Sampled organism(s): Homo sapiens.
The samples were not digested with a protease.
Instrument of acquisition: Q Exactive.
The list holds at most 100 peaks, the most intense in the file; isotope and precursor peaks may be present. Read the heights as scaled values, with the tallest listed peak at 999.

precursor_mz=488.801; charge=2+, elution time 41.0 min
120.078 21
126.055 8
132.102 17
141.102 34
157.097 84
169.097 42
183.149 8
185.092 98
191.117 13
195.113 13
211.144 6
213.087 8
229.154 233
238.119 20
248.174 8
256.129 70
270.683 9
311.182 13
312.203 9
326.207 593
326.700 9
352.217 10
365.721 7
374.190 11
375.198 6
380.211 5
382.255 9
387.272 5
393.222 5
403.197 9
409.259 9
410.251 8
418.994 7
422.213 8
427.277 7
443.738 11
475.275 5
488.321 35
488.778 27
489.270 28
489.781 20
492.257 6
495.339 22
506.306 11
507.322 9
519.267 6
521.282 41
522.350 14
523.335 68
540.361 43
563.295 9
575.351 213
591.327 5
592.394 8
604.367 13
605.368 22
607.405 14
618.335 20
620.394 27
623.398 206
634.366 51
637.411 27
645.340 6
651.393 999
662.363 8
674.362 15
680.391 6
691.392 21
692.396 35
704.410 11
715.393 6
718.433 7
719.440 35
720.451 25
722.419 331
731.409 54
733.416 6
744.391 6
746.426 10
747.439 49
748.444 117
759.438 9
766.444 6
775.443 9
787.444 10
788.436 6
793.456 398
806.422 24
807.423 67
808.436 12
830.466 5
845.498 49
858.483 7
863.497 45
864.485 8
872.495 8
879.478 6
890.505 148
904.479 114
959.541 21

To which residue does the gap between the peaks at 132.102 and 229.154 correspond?
Taking the difference yields 97.052, in agreement with proline (P), residue mass 97.053.

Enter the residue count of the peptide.
Residue count: 9.

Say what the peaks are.
y1 +L at 132.102, y2 +P at 229.154, y3 +P at 326.207, b3 +GPR at 311.182, b4 +V at 410.251, b5 +L at 523.335, b6 +Q at 651.393, b7 +P at 748.444, b8 +P at 845.498, y2-H2O at 211.144, b4-NH3 at 393.222, b5-NH3 at 506.306, b6-NH3 at 634.366, b7-H2O++ at 365.721, a4 at 382.255, a5 at 495.339, a6 at 623.398, a7 at 720.451, int. PP at 195.113

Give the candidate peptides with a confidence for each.
GPRVLQPPL (confident, 99%)
Likely also present: SPAFSTRVL [z=2] - b2 at 185.092, b3 at 256.129, y3 at 387.272, b4 at 403.197, y4 at 488.321, y5 at 575.351, y6 at 722.419, y7 at 793.456, y8 at 890.505